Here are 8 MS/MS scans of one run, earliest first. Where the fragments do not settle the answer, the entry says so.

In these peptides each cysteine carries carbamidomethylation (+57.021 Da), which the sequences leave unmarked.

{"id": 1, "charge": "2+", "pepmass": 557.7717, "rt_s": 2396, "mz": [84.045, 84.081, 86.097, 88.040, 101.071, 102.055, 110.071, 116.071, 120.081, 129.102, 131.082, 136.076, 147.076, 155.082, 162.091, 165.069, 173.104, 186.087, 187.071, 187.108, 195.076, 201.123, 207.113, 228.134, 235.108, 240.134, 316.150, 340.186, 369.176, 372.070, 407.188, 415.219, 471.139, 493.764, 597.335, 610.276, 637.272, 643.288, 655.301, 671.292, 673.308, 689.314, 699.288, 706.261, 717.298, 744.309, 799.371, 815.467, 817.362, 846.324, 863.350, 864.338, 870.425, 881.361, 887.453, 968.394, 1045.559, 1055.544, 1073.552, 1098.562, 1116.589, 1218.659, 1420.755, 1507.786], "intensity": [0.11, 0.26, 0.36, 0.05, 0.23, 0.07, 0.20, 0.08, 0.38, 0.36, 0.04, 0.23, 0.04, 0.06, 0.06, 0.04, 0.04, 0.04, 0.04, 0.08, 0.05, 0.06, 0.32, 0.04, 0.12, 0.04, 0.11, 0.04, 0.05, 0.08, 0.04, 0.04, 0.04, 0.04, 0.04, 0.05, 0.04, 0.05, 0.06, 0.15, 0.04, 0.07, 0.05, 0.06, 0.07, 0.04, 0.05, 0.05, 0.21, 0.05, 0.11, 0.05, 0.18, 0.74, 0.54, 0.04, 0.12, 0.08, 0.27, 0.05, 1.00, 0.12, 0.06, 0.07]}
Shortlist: unidentified

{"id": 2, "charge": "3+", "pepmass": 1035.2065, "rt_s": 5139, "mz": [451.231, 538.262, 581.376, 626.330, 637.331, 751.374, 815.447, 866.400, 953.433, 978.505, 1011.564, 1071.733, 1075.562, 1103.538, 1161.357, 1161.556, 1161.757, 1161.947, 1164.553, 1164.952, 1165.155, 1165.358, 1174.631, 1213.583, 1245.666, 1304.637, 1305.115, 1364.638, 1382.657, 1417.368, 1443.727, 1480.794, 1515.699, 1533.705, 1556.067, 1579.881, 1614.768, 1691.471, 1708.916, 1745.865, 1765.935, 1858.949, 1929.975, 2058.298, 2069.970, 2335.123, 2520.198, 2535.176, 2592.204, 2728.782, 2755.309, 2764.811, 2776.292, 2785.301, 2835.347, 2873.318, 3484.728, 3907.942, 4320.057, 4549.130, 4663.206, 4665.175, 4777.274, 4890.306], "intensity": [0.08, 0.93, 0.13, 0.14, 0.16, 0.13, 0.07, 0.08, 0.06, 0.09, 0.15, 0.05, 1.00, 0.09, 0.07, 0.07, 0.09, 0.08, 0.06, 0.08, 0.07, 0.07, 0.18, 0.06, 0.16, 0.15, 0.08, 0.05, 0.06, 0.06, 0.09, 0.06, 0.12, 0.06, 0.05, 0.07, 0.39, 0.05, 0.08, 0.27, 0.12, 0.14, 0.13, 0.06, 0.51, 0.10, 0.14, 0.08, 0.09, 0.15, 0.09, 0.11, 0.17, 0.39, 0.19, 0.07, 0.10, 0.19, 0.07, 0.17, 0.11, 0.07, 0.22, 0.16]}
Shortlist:
* AVLTMDETGTEAAAATVLLAVPYSM(+15.99)PPIVR - fairly confident, 90%
Chemical formula: C137H227N33O44S2
Peak annotations:
| m/z | ion |
|---|---|
| 581.376 | y5 |
| 815.447 | y7 |
| 978.505 | y8 |
| 1011.564 | y9-CH4SO |
| 1075.562 | y9 |
| 1174.631 | y10 |
| 1245.666 | y11 |
| 1515.699 | b16-H2O |
| 1533.705 | b16 |
| 1614.768 | b17-H2O |
| 1745.865 | b18 |
| 1858.949 | b19 |
| 1929.975 | b20 |

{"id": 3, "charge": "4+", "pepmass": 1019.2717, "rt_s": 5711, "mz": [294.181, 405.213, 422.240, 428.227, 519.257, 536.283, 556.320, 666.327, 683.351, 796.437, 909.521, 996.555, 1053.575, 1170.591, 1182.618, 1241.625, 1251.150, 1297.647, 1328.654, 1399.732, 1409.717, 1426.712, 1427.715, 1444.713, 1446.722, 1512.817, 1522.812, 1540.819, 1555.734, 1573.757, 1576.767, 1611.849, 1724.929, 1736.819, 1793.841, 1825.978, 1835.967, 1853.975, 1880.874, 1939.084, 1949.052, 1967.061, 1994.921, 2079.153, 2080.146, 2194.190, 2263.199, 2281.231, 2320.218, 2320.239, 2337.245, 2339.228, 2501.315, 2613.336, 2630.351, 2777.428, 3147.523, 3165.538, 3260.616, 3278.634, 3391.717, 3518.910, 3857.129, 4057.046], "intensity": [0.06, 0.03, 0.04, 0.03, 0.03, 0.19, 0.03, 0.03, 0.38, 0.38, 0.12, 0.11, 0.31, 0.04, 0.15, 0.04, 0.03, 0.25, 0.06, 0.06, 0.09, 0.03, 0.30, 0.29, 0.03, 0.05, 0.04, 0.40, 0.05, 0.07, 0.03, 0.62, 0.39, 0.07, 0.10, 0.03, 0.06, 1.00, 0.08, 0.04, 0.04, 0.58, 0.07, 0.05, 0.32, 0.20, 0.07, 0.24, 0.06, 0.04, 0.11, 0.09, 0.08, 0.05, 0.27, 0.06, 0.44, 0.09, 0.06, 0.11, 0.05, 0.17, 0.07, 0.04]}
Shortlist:
* DVGRKPPTFGDASVIALELLNSGYEFDEGSIIFNQFK - confident, 99%
Chemical formula: C186H281N45O58
Peak annotations:
| m/z | ion |
|---|---|
| 294.181 | y2 |
| 405.213 | y3-NH3 |
| 422.240 | y3 |
| 428.227 | b4 |
| 519.257 | y4-NH3 |
| 536.283 | y4 |
| 556.320 | b5 |
| 666.327 | y5-NH3 |
| 683.351 | y5 |
| 796.437 | y6 |
| 909.521 | y7 |
| 996.555 | y8 |
| 1053.575 | y9 |
| 1170.591 | b11 |
| 1182.618 | y10 |
| 1241.625 | b12 |
| 1251.150 | b24++ |
| 1297.647 | y11 |
| 1328.654 | b13 |
| 1409.717 | b14-H2O |
| 1426.712 | y12-H2O |
| 1444.713 | y12 |
| 1446.722 | b27++ |
| 1512.817 | a15 |
| 1522.812 | b15-H2O |
| 1540.819 | b15 |
| 1555.734 | y13-H2O |
| 1573.757 | y13 |
| 1611.849 | b16 |
| 1724.929 | b17 |
| 1736.819 | y14 |
| 1793.841 | y15 |
| 1825.978 | a18 |
| 1835.967 | b18-H2O |
| 1853.975 | b18 |
| 1880.874 | y16 |
| 1949.052 | b19-H2O |
| 1967.061 | b19 |
| 1994.921 | y17 |
| 2080.146 | b20 |
| 2194.190 | b21 |
| 2263.199 | b22-H2O |
| 2281.231 | b22 |
| 2320.239 | b23-H2O |
| 2501.315 | b24 |
| 2613.336 | b25-NH3 |
| 2630.351 | b25 |
| 2777.428 | b26 |
| 3147.523 | b30-H2O |
| 3165.538 | b30 |
| 3260.616 | b31-H2O |
| 3278.634 | b31 |
| 3391.717 | b32 |

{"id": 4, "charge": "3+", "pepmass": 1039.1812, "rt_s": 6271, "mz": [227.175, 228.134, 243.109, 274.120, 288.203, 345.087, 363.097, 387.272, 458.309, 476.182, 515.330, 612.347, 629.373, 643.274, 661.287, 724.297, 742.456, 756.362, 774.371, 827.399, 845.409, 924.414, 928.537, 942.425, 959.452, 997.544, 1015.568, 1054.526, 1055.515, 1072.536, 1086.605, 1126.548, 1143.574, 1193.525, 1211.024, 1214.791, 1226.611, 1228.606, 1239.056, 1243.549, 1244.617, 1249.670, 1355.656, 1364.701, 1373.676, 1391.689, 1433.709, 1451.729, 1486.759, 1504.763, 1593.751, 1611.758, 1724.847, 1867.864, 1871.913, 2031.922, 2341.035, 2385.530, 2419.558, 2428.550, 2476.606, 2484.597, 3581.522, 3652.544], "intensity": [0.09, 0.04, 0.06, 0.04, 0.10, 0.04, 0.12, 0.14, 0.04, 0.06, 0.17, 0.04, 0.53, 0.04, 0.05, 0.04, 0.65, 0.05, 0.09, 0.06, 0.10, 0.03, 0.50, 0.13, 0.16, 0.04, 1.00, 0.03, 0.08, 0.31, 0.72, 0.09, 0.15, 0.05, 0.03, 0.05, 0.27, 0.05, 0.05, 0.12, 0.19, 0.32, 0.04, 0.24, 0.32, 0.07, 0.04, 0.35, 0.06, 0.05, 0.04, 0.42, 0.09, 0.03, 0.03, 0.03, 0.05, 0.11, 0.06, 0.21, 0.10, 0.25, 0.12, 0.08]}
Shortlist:
* LGTMEELANLATFLCSDYASWINGAVIR - confident, 99%
Chemical formula: C138H215N35O43S2
Peak annotations:
| m/z | ion |
|---|---|
| 228.134 | NL internal |
| 243.109 | NGA internal |
| 274.120 | LC internal |
| 288.203 | y2 |
| 345.087 | CSD-H2O internal |
| 363.097 | CSD internal |
| 387.272 | y3 |
| 458.309 | y4 |
| 476.182 | LCSD internal |
| 515.330 | y5 |
| 612.347 | y6-NH3 |
| 629.373 | y6 |
| 643.274 | b6-H2O |
| 661.287 | b6 |
| 742.456 | y7 |
| 756.362 | b7-H2O |
| 774.371 | b7 |
| 827.399 | b8-H2O |
| 845.409 | b8 |
| 928.537 | y8 |
| 942.425 | b9-NH3 |
| 959.452 | b9 |
| 1015.568 | y9 |
| 1054.526 | b10-H2O |
| 1055.515 | b10-NH3 |
| 1072.536 | b10 |
| 1086.605 | y10 |
| 1126.548 | b11-NH3 |
| 1143.574 | b11 |
| 1226.611 | b12-H2O |
| 1244.617 | b12 |
| 1249.670 | y11 |
| 1364.701 | y12 |
| 1373.676 | b13-H2O |
| 1391.689 | b13 |
| 1433.709 | y13-H2O |
| 1451.729 | y13 |
| 1486.759 | b14-H2O |
| 1504.763 | b14 |
| 1593.751 | y14-H2O |
| 1611.758 | y14 |
| 1724.847 | y15 |
| 1871.913 | y16 |

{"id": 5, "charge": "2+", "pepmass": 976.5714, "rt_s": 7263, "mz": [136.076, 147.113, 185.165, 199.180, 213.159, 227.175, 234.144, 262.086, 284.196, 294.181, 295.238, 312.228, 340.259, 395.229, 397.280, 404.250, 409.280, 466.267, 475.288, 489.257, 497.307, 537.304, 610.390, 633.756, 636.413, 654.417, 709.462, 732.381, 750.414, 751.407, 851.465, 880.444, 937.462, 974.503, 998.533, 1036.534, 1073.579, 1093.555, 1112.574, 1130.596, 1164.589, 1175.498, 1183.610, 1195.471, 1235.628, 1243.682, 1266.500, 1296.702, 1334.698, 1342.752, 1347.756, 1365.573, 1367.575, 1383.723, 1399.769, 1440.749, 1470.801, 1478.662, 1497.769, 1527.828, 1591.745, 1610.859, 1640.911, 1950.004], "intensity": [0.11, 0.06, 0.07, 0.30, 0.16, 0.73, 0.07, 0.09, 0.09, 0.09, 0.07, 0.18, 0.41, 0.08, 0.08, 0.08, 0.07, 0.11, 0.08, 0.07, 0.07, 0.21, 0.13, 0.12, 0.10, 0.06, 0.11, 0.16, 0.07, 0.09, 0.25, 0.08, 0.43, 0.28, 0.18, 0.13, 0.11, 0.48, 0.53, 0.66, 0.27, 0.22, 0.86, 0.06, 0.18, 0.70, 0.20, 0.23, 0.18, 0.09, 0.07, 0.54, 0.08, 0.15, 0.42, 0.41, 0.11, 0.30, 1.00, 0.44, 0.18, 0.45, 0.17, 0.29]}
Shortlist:
* LVVIGAGVIGVELGSVWQR - confident, 99%
Chemical formula: C90H150N24O24
Peak annotations:
| m/z | ion |
|---|---|
| 185.165 | a2 |
| 213.159 | b2 |
| 312.228 | b3 |
| 489.257 | y3 |
| 610.390 | b7 |
| 709.462 | b8 |
| 732.381 | y6 |
| 974.503 | y8 |
| 1073.579 | y9 |
| 1112.574 | y10-H2O |
| 1130.596 | y10 |
| 1243.682 | y11 |
| 1342.752 | y12 |
| 1399.769 | y13 |
| 1470.801 | y14 |
| 1527.828 | y15 |
| 1640.911 | y16 |
Probable second peptide in the scan: ILIIGGSIANFTNVAATFK (2+, m/z 975.56): y1 147.113, b2 227.175, y2 294.181, b3 340.259, y3 395.229, y4 466.267, y5 537.304, b7 654.417, y7 750.414, y8 851.465, y9 998.533, y11 1183.610, y12 1296.702, y13 1383.723, y14 1440.749, y15 1497.769, y16 1610.859

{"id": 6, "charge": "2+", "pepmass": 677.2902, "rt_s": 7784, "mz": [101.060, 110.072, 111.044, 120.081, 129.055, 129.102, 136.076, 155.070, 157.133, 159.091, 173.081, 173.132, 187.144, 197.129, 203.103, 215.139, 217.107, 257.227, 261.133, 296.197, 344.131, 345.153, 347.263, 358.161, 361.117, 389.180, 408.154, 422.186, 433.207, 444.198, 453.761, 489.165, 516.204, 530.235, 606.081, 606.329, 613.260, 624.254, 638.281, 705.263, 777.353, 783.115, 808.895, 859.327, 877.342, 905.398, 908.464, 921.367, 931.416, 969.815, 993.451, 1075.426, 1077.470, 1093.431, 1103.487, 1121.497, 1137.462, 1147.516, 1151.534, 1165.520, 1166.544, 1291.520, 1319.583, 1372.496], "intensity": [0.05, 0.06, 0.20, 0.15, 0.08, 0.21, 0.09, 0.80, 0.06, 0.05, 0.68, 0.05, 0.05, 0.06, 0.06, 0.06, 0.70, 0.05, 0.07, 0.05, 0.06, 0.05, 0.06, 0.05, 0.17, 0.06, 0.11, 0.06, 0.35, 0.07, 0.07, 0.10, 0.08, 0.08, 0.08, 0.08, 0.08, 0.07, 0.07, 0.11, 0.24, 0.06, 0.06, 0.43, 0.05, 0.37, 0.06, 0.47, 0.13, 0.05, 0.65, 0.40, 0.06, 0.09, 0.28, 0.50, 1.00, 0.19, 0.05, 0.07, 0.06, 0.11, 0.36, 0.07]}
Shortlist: unidentified

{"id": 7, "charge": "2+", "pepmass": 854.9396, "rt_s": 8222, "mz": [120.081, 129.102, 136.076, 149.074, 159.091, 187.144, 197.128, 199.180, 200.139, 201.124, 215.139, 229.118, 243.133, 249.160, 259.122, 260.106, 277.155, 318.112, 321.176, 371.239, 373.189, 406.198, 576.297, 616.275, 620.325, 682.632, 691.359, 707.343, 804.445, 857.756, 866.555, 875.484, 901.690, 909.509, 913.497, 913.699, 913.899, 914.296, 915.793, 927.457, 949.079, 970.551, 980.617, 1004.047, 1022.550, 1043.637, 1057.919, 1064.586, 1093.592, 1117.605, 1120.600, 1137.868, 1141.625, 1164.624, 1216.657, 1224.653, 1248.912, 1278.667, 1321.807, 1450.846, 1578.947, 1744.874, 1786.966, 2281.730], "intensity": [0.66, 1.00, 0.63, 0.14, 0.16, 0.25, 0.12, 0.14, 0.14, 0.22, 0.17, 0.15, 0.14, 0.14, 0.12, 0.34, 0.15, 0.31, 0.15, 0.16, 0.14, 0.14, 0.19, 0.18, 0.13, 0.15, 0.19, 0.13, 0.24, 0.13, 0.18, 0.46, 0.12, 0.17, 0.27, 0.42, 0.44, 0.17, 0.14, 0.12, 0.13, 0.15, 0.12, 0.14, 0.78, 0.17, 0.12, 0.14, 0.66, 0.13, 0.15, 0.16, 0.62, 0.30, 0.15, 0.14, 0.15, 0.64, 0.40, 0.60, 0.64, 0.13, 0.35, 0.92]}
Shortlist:
* DAMLNAAFALAADISSK - confident, 99%
Chemical formula: C74H121N19O25S
Peak annotations:
| m/z | ion |
|---|---|
| 120.081 | Imm-F |
| 129.102 | y1-H2O |
| 318.112 | b3 |
| 321.176 | y3 |
| 616.275 | b6 |
| 620.325 | y6 |
| 691.359 | y7 |
| 804.445 | y8 |
| 875.484 | y9 |
| 1022.550 | y10 |
| 1093.592 | y11 |
| 1164.624 | y12 |
| 1278.667 | y13 |

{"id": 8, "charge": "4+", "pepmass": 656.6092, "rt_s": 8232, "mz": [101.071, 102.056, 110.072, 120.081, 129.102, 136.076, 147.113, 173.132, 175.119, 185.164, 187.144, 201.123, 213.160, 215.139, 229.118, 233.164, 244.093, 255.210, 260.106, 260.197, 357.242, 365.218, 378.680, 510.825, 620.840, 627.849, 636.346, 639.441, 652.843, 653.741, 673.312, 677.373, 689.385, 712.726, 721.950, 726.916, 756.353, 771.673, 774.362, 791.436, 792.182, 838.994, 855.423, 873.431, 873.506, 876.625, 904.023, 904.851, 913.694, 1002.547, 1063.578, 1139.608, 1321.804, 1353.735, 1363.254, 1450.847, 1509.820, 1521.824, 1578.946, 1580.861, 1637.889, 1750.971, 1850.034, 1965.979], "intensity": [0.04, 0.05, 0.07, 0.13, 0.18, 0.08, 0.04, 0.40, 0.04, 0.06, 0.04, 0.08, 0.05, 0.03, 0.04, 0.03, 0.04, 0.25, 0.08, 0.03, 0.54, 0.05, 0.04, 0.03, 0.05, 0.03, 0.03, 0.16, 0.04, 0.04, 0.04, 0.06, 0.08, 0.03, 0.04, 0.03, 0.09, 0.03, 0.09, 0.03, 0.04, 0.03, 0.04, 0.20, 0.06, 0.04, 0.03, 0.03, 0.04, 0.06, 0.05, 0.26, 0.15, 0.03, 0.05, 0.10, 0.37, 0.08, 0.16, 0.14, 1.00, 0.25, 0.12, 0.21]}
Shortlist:
* SKDDQVTVIGAGVTLHEALAAAESLK - confident, 99%
Chemical formula: C113H191N31O40
Peak annotations:
| m/z | ion |
|---|---|
| 101.071 | Imm-Q |
| 102.056 | Imm-E |
| 110.072 | Imm-H |
| 129.102 | y1-H2O |
| 147.113 | y1 |
| 185.164 | VI-CO internal |
| 187.144 | TL-CO internal |
| 201.123 | VT internal |
| 213.160 | VI internal |
| 215.139 | TL internal |
| 244.093 | DQ internal |
| 260.197 | y2 |
| 378.680 | b7-H2O++ |
| 673.312 | b6 |
| 677.373 | y13++ |
| 689.385 | y7 |
| 726.916 | y14++ |
| 756.353 | b7-H2O |
| 774.362 | b7 |
| 855.423 | b8-H2O |
| 873.431 | b8 |
| 873.506 | y9 |
| 1002.547 | y10 |
| 1139.608 | y11 |
| 1353.735 | y13 |
| 1509.820 | y15 |
| 1580.861 | y16 |
| 1637.889 | y17 |
| 1750.971 | y18 |
| 1850.034 | y19 |

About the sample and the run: Neuropeptidomics of the Madeira cockroach nervous system to catalogue neuropeptides present in the circadian clock (accessory medulla). Pooled extracts of brain/retrocerebral complex and accessory medulla tissue were analysed by nanoLC-Orbitrap MS and matched against transcriptome-predicted precursors. Conditions of this sample: organism: Rhyparobia maderae; material: brain and retrocerebral complex; health: healthy adult male; extract: 50% methanol, 1% formic acid. The protein sample was treated with trypsin for digestion. For these measurements the instrument was Q Exactive Plus.